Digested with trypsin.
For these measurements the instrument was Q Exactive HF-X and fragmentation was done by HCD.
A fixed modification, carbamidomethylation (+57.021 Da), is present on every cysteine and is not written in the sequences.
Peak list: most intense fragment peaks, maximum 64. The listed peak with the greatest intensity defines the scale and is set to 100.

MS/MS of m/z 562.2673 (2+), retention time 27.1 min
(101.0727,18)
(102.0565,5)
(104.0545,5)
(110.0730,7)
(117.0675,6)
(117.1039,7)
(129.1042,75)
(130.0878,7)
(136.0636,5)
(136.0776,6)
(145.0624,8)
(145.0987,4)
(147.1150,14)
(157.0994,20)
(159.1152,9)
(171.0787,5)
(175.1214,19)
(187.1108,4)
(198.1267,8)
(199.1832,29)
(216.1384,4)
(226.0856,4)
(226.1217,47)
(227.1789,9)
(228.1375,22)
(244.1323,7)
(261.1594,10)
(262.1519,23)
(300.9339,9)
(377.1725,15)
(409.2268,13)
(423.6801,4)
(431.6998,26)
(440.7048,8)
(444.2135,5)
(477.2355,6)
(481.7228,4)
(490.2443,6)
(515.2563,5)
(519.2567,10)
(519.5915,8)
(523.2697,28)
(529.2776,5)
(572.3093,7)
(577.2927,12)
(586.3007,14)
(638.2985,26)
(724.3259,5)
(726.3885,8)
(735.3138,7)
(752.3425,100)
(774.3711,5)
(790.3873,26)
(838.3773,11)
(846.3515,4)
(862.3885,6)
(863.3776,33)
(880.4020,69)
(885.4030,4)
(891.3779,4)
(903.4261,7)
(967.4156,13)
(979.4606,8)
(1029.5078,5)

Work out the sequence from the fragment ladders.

Precursor at m/z 562.2673 and 2+, hence neutral mass 1122.520 Da.

Reading the y ions from the C-terminus, with water plus a proton (19.018) as the start:
y1 175.1214: +156.1036 = R
y2 262.1519: +87.0305 = S
y3 409.2268: +147.0749 = F
y4 523.2697: +114.0429 = N
y5 638.2985: +115.0288 = D
y6 752.3425: +114.0440 = N
y7 880.4020: +128.0595 = Q
Between the last y ion and the whole peptide (MH+): 243.13 = a mass that would fit D + K, or R + S

b series, reading in from the N-terminus, initial value a proton (1.007):
b2 145.0624: +144.0551 = a mass that would fit G + S
b3 244.1323: +99.0699 = V

From these steps alone: <gap 144.0551>VQNDNFSR.

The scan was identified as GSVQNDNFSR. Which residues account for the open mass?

GS weighs 144.053, for the gap of 144.0551.
Whole peptide: calculated 1122.505 Da, measured 1122.520.

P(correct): 99%
Peak annotations: 101.0727 = immonium Q; 117.0675 = a2; 145.0624 = b2; 159.1152 = int(SV-CO); 175.1214 = y1; 187.1108 = int(SV); 216.1384 = a3; 226.1217 = b3-H2O; 228.1375 = int(VQ); 244.1323 = b3; 262.1519 = y2; 409.2268 = y3; 431.6998 = y7-H2O++; 440.7048 = y7++; 481.7228 = y8-NH3++; 490.2443 = y8++; 523.2697 = y4; 638.2985 = y5; 735.3138 = y6-NH3; 752.3425 = y6; 862.3885 = y7-H2O; 863.3776 = y7-NH3; 880.4020 = y7
Probably co-isolated: GVENM[Oxidation]SIDDK/2 at m/z 562.26, with 147.1150 = y1; 157.0994 = b2; 377.1725 = y3; 577.2927 = y5; 724.3259 = y6; 838.3773 = y7; 967.4156 = y8